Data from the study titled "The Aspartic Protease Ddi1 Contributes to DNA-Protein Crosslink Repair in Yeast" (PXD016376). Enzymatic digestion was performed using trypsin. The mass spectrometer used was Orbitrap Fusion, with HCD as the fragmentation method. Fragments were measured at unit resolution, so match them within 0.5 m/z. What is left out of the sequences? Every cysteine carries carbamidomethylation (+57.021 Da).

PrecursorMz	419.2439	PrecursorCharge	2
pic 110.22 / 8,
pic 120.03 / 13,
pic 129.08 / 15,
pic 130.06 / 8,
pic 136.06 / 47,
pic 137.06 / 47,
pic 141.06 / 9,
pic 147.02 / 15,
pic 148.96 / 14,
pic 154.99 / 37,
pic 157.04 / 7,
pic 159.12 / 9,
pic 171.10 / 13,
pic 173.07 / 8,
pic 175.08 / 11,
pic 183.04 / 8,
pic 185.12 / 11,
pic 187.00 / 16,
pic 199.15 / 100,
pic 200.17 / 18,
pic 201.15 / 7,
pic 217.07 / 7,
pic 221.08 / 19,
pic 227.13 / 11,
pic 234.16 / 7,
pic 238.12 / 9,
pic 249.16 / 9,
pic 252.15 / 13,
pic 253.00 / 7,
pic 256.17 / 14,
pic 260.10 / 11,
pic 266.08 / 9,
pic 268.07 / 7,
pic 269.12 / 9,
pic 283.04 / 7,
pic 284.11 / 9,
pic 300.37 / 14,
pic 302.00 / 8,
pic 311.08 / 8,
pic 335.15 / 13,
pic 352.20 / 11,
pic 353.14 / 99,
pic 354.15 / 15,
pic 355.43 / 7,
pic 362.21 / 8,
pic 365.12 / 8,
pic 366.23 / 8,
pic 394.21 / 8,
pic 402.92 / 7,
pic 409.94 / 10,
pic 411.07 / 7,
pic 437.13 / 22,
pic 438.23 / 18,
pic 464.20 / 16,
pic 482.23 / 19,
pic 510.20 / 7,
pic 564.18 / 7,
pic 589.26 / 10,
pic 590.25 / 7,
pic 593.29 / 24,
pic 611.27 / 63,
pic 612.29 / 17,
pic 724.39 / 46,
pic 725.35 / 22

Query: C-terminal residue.
K (lysine).

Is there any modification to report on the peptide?
Yes, record a heavy SILAC label on K7.

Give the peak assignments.
y1 154.99; y2 256.17; y3 353.14; y4 482.23; y5 611.27; y6 724.39; b2 227.13; y1-H2O 137.06; y2-H2O 238.12; y3-H2O 335.15; y4-H2O 464.20; y5-H2O 593.29; b5-H2O 564.18; a2 199.15; y3 M+1 354.15; y5 M+1 612.29; y6 M+1 725.35

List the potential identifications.
* IIEEPTK[Label:13C(6)15N(2)] | 99%

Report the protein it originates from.
Uncharacterized protein YGR266W (YGR266W, P53326), residues 525 to 531.